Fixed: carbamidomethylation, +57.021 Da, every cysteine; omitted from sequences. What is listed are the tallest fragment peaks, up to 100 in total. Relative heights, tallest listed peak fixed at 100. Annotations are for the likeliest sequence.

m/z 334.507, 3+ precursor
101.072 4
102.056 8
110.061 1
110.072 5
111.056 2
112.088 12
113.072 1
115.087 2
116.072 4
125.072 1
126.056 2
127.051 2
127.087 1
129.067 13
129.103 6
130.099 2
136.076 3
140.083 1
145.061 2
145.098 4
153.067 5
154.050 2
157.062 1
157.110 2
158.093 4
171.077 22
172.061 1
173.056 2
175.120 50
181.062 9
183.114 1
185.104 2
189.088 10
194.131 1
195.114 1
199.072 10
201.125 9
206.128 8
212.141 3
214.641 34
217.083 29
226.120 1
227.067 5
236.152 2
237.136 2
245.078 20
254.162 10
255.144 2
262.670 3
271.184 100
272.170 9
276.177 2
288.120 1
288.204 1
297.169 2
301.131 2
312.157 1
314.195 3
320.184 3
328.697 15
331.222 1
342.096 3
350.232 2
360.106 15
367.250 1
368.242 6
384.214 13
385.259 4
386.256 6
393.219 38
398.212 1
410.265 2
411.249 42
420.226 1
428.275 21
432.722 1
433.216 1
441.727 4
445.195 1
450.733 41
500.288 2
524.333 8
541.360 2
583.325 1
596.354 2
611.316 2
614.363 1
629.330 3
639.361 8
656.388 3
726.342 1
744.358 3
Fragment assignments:
175.120	y1
331.222	y2
428.275	y3
214.641	y3++
541.360	y4
271.184	y4++
656.388	y5
328.697	y5++
393.219	y6++
450.733	y7++
217.083	b2
157.110	y1-H2O
158.093	y1-NH3
314.195	y2-NH3
410.265	y3-H2O
411.249	y3-NH3
206.128	y3-NH3++
524.333	y4-NH3
262.670	y4-NH3++
639.361	y5-NH3
320.184	y5-NH3++
384.214	y6-H2O++
441.727	y7-H2O++
199.072	b2-H2O
189.088	a2
227.067	int(DE-H2O)
245.078	int(DE)
254.162	int(PR)
342.096	int(DED-H2O)
360.106	int(DED)
367.250	int(IPR)
102.056	imm. E
112.088	imm. R-NH3
Interpretation: TDEDIPRR 99%
Modifications: none; Formula: C40H68N14O16; Share of listed intensity explained: 75%; Backbone bonds with an ion: 7 of 7; Protein match: Mitochondrial aspartate-glutamate transporter AGC1 (AGC1, Q5AL11); Location: 286-293; Species: Candida albicans; Precursor neutral mass: 1000.499 Da; Order not shown by the fragments: none

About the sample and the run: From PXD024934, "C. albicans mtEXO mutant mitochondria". Sample species: Candida albicans. Sample details: material: isolated mitochondria; extract: FASP trypsin digest. Cleavage enzyme: trypsin. MS2 spectra: HCD, acquired on LTQ Orbitrap Elite.